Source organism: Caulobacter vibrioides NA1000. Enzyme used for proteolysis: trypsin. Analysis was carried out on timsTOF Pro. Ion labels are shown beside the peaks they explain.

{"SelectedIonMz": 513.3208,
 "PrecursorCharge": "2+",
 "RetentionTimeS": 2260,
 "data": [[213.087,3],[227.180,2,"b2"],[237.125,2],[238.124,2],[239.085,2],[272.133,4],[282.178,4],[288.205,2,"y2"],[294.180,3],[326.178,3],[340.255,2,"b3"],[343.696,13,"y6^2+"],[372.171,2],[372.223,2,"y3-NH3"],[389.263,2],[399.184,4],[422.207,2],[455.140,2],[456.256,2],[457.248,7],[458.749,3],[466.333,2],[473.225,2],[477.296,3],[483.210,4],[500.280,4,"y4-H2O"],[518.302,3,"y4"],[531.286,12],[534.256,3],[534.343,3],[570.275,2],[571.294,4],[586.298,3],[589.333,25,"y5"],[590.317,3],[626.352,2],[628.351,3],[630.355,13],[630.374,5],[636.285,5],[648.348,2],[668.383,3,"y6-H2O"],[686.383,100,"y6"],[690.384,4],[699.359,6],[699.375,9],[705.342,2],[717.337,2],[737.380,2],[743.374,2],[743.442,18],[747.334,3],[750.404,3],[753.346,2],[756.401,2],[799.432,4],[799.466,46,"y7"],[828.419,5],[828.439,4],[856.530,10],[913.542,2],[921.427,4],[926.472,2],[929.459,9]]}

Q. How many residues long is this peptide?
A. Number of residues: 9.

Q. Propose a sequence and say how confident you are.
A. LLLPAETLR
Reliability: very high

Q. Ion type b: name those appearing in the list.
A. b2 and b3.

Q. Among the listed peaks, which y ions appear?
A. y2, y4, y5, y6 and y7.

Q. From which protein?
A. Uncharacterized protein (CCNA_02986, A0A0H3CB51), residues 589 to 597.